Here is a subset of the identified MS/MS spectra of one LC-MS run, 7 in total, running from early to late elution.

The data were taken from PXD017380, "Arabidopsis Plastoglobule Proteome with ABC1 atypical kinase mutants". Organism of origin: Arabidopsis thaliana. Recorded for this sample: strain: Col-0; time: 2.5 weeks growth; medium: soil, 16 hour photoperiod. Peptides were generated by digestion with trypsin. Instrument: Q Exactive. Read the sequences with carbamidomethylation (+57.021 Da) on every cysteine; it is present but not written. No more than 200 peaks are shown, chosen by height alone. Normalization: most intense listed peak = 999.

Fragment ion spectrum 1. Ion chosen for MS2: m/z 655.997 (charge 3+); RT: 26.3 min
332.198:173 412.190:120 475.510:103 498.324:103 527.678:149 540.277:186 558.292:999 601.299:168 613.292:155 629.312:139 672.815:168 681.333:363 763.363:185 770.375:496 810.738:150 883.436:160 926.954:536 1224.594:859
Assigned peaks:
332.198  y3+
558.292  y5+
770.375  y7+
1224.594  y11+
681.333  y12++
883.436  y15++
926.954  y16++
672.815  y12-NH3++
412.190  internal PEAN
Putative peptide: LSIQYHPDKNPDPEANK
P(correct): 90%

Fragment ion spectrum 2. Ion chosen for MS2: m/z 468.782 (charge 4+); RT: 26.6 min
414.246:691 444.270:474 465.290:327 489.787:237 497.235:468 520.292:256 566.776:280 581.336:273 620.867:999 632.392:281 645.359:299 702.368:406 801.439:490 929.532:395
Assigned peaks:
702.368  y6+
801.439  y7+
929.532  y8+
620.867  y11++
414.246  y11+++
632.392  b6+
Putative peptide: VHGKPLPTIKVEEPTVK
P(correct): 90%

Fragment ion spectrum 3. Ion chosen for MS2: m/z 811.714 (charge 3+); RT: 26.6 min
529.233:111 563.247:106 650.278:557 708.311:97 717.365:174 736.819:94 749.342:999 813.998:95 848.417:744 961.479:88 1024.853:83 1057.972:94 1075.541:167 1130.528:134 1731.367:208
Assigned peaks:
563.247  y5+
650.278  y6+
749.342  y7+
848.417  y8+
1075.541  y11+
529.233  b5+
708.311  b14++
736.819  b15++
Putative peptide: GDEQVKEESGANNGGLVVSGDESR
P(correct): 90%

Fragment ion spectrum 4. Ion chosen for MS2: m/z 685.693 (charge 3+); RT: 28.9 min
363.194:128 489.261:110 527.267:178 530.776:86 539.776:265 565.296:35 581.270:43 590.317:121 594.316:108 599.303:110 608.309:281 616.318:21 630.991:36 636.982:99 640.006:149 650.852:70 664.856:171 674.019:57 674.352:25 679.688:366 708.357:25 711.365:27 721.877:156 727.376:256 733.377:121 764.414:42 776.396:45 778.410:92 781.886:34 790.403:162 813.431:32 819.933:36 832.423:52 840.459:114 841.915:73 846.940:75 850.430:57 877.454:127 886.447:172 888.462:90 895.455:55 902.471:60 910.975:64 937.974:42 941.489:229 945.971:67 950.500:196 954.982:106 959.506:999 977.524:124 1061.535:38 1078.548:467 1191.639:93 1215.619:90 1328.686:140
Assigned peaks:
363.194  y3+
590.317  y5+
727.376  y6+
840.459  y7+
977.524  y8+
489.261  y8++
910.975  y15++
959.506  y16++
640.006  y16+++
850.430  b7+
1078.548  b9+
539.776  b9++
1215.619  b10+
608.309  b10++
1328.686  b11+
664.856  b11++
733.377  b12++
790.403  b13++
846.940  b14++
954.982  b16++
594.316  y10-H2O++
902.471  y15-NH3++
950.500  y16-H2O++
832.423  b7-H2O+
1061.535  b9-NH3+
530.776  b9-H2O++
599.303  b10-H2O++
781.886  b13-NH3++
888.462  b15-H2O++
945.971  b16-H2O++
679.688  parent-H2O+++
Putative peptide: HPNRPTFLDHIHNITDK
P(correct): 99%

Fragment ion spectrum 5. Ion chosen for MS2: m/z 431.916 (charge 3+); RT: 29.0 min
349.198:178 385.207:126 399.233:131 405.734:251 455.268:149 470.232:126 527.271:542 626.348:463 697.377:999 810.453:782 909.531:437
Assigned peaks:
527.271  y5+
697.377  y7+
810.453  y8+
405.734  y8++
909.531  y9+
455.268  y9++
385.207  b4+
Putative peptide: VDAVVLAVGHSAR
P(correct): 90%

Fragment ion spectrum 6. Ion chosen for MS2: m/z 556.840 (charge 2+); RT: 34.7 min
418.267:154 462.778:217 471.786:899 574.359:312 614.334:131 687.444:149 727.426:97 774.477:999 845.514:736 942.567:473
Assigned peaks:
418.267  y4+
574.359  y6+
687.444  y7+
774.477  y8+
845.514  y9+
942.567  y10+
471.786  y10++
462.778  y10-H2O++
Putative peptide: GIPASLGVLGTK
P(correct): 99%

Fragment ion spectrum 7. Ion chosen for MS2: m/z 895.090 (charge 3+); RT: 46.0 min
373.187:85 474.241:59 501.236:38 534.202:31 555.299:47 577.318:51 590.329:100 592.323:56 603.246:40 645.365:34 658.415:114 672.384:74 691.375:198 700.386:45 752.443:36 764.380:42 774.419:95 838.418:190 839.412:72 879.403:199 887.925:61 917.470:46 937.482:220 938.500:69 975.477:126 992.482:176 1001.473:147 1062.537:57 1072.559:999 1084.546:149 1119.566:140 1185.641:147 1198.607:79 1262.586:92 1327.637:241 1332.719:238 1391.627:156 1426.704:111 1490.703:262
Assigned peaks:
590.329  y5+
691.375  y6+
838.418  y7+
1001.473  y8+
501.236  y8++
1262.586  y10+
1391.627  y11+
1490.703  y12+
937.482  y8-CH4SO+
1084.546  y9-CH4SO+
1327.637  y11-CH4SO+
1426.704  y12-CH4SO+
603.246  b6-H2O+
373.187  internal PFQ
Putative peptide: EAMSTTPFQTVVENFYM[+15.9949]TNSITR
P(correct): 90%